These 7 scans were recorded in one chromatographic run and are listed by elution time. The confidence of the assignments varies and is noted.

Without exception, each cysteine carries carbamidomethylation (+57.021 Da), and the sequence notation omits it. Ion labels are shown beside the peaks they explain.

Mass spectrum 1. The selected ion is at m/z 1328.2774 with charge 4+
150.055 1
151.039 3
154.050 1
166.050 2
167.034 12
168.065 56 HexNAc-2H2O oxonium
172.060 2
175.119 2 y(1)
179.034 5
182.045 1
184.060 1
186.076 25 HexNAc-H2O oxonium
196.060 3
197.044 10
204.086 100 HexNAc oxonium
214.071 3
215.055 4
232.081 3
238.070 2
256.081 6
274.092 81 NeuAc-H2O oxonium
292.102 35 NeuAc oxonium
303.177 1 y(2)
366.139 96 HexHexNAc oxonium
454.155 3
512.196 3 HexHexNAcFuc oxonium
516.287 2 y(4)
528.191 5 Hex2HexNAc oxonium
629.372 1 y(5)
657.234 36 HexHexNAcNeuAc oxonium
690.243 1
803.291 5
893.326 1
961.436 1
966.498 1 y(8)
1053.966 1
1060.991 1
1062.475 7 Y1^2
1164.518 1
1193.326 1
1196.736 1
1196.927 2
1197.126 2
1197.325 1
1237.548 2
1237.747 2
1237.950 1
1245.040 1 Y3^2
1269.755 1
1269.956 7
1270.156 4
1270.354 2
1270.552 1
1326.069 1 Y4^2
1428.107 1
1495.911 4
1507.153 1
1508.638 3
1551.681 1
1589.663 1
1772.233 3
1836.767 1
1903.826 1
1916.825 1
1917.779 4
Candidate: QNQCFYNSSYLNVQR carrying about 3389 Da of N-glycan of unsettled composition - 0.90
Neutral mass: 5309.080 Da

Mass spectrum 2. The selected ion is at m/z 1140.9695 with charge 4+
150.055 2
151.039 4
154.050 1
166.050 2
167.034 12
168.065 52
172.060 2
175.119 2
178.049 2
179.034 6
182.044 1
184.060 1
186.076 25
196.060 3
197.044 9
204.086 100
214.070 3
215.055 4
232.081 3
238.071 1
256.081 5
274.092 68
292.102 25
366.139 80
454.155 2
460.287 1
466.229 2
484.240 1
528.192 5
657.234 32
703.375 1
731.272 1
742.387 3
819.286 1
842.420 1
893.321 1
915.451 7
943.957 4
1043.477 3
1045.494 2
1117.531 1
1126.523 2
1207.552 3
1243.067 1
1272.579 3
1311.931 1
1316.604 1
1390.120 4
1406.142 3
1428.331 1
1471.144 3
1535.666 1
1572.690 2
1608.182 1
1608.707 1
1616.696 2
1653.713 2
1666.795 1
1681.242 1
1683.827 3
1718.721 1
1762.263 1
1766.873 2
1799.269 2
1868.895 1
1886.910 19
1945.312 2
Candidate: no peptide assigned
Neutral mass: 4559.849 Da

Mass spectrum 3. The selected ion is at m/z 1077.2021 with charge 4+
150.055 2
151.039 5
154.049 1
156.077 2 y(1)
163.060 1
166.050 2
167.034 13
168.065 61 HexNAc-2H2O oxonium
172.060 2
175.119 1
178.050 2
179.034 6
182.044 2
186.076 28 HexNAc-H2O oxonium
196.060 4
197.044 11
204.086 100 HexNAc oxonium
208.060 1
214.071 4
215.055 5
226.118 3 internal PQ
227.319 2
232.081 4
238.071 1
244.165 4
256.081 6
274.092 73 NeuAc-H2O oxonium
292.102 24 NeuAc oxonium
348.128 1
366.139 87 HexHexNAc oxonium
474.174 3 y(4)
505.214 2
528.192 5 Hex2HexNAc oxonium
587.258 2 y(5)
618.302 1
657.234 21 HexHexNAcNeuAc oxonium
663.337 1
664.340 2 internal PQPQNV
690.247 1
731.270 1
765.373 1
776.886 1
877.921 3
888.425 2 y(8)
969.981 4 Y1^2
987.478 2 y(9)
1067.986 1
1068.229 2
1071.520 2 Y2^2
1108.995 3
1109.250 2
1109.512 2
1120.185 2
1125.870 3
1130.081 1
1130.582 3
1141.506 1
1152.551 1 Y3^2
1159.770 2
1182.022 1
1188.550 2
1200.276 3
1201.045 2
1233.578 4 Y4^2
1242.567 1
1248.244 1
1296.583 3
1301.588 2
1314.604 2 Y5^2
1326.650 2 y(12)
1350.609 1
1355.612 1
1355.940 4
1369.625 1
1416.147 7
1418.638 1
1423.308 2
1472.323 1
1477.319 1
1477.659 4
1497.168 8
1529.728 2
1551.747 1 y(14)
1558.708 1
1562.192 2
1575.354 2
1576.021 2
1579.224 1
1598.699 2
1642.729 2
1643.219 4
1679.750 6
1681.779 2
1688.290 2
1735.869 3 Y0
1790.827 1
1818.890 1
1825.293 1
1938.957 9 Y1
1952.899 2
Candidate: ALPQPQN(+2569.90)VTSLLGCTH - 0.90
Elemental formula: C172H281N29O95S
Intensity explained: 69%
Cleavages seen: 7 of 15
Neutral mass: 4304.779 Da

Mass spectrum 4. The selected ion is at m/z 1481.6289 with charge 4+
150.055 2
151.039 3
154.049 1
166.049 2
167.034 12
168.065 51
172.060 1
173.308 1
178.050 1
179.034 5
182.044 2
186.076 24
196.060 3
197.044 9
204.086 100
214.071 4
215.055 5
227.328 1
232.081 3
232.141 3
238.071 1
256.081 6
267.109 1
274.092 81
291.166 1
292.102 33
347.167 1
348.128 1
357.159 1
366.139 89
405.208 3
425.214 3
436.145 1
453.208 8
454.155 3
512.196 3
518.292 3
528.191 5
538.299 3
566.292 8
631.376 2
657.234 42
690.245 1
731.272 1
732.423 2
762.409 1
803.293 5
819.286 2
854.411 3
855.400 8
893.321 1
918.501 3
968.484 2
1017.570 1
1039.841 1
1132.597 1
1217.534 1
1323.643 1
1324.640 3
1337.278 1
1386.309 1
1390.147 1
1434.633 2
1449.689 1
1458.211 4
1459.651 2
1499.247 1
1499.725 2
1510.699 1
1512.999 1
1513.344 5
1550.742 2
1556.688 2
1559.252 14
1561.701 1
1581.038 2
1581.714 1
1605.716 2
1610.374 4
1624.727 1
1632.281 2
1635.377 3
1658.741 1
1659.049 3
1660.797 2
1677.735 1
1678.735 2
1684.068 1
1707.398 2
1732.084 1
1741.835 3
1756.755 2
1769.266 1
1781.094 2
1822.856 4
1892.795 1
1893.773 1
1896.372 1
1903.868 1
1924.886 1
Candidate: no confident match
Neutral mass: 5922.486 Da

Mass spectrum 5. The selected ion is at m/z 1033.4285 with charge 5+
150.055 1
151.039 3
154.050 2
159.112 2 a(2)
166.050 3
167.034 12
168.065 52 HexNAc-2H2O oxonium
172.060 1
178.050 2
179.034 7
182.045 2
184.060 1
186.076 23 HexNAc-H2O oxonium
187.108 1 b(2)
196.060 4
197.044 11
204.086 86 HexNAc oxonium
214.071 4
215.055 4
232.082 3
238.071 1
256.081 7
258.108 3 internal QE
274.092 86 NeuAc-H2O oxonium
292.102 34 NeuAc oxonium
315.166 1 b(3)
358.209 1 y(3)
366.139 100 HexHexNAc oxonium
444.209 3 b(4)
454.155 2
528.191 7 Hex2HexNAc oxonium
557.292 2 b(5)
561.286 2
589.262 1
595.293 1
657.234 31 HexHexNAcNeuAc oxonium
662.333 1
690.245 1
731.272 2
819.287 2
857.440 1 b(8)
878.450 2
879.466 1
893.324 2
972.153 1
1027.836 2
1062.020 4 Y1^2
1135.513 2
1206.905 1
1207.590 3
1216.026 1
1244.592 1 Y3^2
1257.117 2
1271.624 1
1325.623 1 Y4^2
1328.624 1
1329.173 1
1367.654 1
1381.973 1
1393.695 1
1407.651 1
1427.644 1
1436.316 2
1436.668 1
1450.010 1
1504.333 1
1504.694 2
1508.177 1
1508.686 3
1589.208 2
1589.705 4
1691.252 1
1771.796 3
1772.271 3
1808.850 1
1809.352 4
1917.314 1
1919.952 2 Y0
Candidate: SVQEIQATFFYFTPNK with an N-glycan of about 3243 Da, composition not settled - 0.90
Neutral mass: 5162.106 Da

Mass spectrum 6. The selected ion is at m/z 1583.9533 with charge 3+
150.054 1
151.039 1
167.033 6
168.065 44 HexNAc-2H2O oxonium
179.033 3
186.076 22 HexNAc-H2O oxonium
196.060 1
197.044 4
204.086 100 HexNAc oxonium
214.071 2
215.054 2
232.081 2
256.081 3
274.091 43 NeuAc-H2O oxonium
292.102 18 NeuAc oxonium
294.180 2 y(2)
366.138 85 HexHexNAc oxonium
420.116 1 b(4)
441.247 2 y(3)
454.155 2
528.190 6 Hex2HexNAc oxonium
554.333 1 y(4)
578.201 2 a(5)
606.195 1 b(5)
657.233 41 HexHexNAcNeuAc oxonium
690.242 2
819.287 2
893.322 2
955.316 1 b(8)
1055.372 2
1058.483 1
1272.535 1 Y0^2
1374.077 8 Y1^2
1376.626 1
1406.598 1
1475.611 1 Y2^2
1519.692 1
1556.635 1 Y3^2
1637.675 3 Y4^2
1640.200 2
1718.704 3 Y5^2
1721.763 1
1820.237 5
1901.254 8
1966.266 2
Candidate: CSDGWSFDATTLDDN(+2204.77)GTM(+15.99)LFFK picked at isotope +1 - 0.90
Elemental formula: C195H294N32O100S2
Intensity explained: 87%
Cleavages seen: 6 of 21
Neutral mass: 4748.838 Da (M+1 peak)

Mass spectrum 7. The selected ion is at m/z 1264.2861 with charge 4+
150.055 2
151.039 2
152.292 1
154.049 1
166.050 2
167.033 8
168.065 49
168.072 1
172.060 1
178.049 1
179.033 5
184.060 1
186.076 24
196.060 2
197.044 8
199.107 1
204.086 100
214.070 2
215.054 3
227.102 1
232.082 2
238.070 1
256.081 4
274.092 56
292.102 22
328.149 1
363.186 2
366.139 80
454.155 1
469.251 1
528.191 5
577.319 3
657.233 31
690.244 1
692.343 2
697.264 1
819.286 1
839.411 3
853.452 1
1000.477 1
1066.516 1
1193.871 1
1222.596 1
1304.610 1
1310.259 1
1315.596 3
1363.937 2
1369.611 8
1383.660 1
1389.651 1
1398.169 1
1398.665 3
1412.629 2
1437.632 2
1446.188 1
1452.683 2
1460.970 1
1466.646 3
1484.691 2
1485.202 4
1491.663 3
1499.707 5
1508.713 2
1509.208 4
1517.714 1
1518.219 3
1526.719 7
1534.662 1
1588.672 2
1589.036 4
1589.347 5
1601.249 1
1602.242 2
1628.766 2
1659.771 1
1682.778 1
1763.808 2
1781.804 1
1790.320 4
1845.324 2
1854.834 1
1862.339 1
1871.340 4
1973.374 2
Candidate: unassigned
Neutral mass: 5053.115 Da

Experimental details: Recorded for this sample: material: plasma. Enzyme used for proteolysis: trypsin. For these spectra the fragmentation method was HCD.